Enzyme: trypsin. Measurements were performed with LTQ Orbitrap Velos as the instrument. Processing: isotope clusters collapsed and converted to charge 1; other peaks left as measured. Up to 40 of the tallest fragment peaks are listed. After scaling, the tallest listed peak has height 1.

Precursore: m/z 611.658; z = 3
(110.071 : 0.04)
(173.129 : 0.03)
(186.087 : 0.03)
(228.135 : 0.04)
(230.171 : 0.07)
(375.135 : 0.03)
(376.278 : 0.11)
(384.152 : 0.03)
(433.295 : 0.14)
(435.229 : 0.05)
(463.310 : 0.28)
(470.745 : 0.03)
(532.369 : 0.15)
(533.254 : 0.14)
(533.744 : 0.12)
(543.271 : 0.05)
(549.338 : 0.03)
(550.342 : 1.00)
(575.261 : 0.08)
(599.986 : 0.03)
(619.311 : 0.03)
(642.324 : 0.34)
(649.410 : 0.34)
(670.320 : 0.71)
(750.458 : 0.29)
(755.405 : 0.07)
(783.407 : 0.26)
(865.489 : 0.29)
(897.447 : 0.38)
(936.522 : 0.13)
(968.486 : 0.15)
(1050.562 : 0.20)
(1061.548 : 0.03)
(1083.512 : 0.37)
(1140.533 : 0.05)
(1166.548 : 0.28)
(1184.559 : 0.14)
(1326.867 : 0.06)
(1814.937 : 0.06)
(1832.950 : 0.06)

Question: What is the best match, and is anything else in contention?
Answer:
1) [TMT6plex]-EC[Propionamide]HLNADTVSSK[TMT6plex]: 99%

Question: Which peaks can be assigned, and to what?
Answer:
| m/z | ion |
|---|---|
| 376.278 | y1 +K[TMT6plex] |
| 463.310 | y2 +S |
| 550.342 | y3 +S |
| 649.410 | y4 +V |
| 750.458 | y5 +T |
| 865.489 | y6 +D |
| 936.522 | y7 +A |
| 1050.562 | y8 +N |
| 670.320 | b3 +[TMT6plex]-EC[Propionamide]H |
| 783.407 | b4 +L |
| 897.447 | b5 +N |
| 968.486 | b6 +A |
| 1083.512 | b7 +D |
| 1184.559 | b8 +T |
| 642.324 | b9^2 +V |
| 533.744 | b7-NH3^2 |
| 1166.548 | b8-H2O |
| 755.405 | a4 |
| 186.087 | int(NA) |
| 228.135 | int(LN) |
| 110.071 | H immonium |
| 230.171 | intact tag |

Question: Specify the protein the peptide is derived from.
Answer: AP-2 complex subunit beta (Ap2b1, Q9DBG3), residues 856 to 867.

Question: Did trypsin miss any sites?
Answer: No missed cleavages.

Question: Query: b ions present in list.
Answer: b3, b4, b5, b6, b7, b8 and b9.